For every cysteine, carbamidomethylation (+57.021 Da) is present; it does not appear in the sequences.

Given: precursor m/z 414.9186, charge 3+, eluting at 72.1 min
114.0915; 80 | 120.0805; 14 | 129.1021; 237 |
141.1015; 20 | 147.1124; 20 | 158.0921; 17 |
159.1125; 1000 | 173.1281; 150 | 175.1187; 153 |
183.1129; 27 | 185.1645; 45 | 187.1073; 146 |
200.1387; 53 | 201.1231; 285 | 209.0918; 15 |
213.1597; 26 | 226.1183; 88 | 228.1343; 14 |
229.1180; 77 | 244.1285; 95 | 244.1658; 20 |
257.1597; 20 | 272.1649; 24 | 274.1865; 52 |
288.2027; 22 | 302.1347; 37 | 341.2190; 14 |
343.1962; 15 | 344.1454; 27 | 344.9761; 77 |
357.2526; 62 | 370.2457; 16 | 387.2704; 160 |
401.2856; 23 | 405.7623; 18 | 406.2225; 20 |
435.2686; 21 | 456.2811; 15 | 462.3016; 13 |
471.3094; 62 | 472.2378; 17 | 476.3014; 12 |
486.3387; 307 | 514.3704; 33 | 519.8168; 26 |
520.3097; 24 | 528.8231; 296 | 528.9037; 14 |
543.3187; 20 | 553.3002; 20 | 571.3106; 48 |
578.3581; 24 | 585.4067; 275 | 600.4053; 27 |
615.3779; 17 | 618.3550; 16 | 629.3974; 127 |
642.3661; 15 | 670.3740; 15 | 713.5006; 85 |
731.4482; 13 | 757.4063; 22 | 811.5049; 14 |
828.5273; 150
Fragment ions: {"a2": 159.1125, "y4": 486.3387, "y9++": 528.8231, "DL-CO internal": 201.1231, "y5": 585.4067, "y3": 387.2704, "y1": 175.1187, "y7": 828.5273, "b2": 187.1073, "DK internal": 244.1285, "y6": 713.5006, "DL internal": 229.1180, "y8++": 471.3094, "y6++": 357.2526, "y2": 274.1865, "VL-CO internal": 185.1645, "b3": 302.1347, "DLD internal": 344.1454, "y9-H2O++": 519.8168, "VL internal": 213.1597, "y9-NH3++": 520.3097, "y10++": 578.3581, "b7": 757.4063, "y2-NH3": 257.1597, "y7-H2O++": 405.7623, "DLDK internal": 472.2378, "y1-NH3": 158.0921, "y3-NH3": 370.2457, "DKV internal": 343.1962, "LDKV internal": 456.2811, "y7-NH3": 811.5049, "y8-H2O++": 462.3016}
Leading candidate: SVDLDKVVLVR (confidence 99%)
PTMs: none | Theoretical neutral mass: 1241.7343 Da | Intensity explained: 73% | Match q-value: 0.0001 | Taxon: Marchantia polymorpha | Observed mass: 1241.734 Da | Stretches of unproven order: none

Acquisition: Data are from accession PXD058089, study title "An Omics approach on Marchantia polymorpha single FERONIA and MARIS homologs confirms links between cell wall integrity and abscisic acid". In terms of species, the sample is from Marchantia polymorpha. Sample details: run type: fraction series; material: thallus with rhizoids; pooled conditions: Tak-1, Tak-2, Mpfer-1, Mpmri-1; extract: strong cation exchange fractionation; fraction: SCX fraction 7. The proteins had been digested by trypsin. Fragmentation was carried out by HCD, with Q Exactive Plus as the instrument.